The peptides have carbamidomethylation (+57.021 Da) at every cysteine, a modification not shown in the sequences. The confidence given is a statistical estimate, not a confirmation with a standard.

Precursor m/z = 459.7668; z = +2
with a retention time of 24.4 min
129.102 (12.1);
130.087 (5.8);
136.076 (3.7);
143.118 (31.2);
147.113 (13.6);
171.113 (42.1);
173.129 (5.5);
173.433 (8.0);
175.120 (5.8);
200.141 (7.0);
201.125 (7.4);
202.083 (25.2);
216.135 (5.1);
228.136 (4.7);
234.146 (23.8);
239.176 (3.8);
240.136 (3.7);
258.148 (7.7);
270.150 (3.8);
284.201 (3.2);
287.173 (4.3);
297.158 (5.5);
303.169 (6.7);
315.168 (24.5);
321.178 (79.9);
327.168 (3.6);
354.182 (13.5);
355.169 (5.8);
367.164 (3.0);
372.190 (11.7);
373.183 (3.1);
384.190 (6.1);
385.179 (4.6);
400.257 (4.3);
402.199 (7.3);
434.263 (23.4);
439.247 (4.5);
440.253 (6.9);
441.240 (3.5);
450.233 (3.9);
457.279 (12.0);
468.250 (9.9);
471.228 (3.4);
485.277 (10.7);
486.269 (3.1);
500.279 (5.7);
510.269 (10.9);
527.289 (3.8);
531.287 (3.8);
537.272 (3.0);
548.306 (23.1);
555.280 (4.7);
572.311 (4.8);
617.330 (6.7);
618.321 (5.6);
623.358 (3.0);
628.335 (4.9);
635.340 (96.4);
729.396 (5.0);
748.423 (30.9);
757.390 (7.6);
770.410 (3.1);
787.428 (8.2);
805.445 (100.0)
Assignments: y(1) = 147.113 | y(2) = 234.146 | y(3) = 321.178 | y(4) = 434.263 | y(5) = 548.306 | y(6) = 635.340 | y(7) = 748.423 | y(8) = 805.445 | b(2) = 171.113 | b(3) = 284.201 | b(5) = 485.277 | y(1)-H2O = 129.102 | y(1)-NH3 = 130.087 | y(2)-H2O = 216.135 | y(3)-H2O = 303.169 | y(6)-H2O = 617.330 | y(8)-H2O = 787.428 | b(5)-NH3 = 468.250 | a(2) = 143.118 | a(5) = 457.279 | int. LS-CO = 173.129 | int. NI-CO = 200.141 | int. LS = 201.125 | int. SN = 202.083 | int. NI = 228.136 | int. GLS-H2O = 240.136 | int. GLS = 258.148 | int. LSN-H2O = 297.158 | int. LSN = 315.168 | int. GLSN = 372.190 | int. SNIS = 402.199
Best candidate: LGLSNISSK
Match probability: 99%
PTMs: none; Molecular formula: C39H71N11O14; Calculated monoisotopic mass: 917.5182 Da; Mass error: +0.9 ppm; Share of listed intensity explained: 80%; Cleavages seen: 8 of 8; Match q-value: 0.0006; Source protein: Autotransporter beta-domain protein (HMPREF0397_2106, D5RFX1); Residues: 205-213; Order not fixed by the main ion series: none

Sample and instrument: Sample: Fusobacterium nucleatum subsp. nucleatum ATCC 23726. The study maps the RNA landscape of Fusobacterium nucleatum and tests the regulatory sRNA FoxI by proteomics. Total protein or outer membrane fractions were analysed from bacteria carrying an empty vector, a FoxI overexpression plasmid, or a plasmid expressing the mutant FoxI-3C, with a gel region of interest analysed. Conditions of this sample: strain: ATCC 23726. Digestion was done with trypsin. Instrument: Orbitrap Fusion (fragmentation by HCD).